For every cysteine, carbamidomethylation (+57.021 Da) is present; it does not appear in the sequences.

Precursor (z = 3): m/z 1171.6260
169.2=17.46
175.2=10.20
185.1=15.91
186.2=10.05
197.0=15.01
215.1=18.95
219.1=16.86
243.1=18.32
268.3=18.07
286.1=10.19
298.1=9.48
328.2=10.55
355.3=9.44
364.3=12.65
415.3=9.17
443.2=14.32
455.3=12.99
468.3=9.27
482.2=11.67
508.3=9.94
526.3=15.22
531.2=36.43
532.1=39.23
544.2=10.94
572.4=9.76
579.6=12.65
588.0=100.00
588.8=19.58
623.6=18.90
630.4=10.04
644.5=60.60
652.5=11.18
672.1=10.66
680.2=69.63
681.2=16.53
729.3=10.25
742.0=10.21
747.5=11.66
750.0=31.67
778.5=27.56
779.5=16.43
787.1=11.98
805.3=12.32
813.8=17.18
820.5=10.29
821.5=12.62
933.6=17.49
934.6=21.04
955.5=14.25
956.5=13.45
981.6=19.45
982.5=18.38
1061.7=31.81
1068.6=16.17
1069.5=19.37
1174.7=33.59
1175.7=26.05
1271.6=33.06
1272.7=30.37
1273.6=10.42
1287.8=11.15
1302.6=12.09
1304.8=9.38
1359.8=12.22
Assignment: DVIQNHLLQLLALTALEEPVSFSPHELQTEK
Probability: 0.99
Elemental formula: C158H254N40O50; Intensity explained: 45%; Bond coverage: 14 of 30; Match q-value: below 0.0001; Protein match: Glucose-6-phosphate 1-dehydrogenase (zwf, I7G198); Taxon: Mycolicibacterium smegmatis; Measured neutral mass: 3511.856 Da; Residues the ladder does not order: D1-V2, Q4-L7, L13-T14, A15-E18, P19-V20, S21-F22, P24-H25, E26-K31
Assignments: [(215.1, "b2"), (328.2, "b3"), (531.2, "b9 2+"), (588.0, "b10 2+"), (644.5, "b11 2+"), (680.2, "b12 2+"), (747.5, "y6"), (750.0, "y13 2+"), (787.1, "b14 2+"), (820.5, "b7"), (933.6, "b8"), (934.6, "b17-H2O 2+"), (981.6, "y8"), (1061.7, "b9"), (1068.6, "y9"), (1174.7, "b10"), (1175.7, "b10 13C"), (1287.8, "b11"), (1302.6, "y11")]

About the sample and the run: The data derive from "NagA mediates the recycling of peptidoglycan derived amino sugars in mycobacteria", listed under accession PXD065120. Organism of origin: Mycolicibacterium smegmatis. Conditions of this sample: material: whole cells; medium: Middlebrook 7H9; time: mid-exponential phase (OD600 0.8); genotype: wild type. Enzymatic digestion was performed using trypsin. Instrument = Orbitrap Fusion. MS2 resolution: low (0.5 m/z tolerance).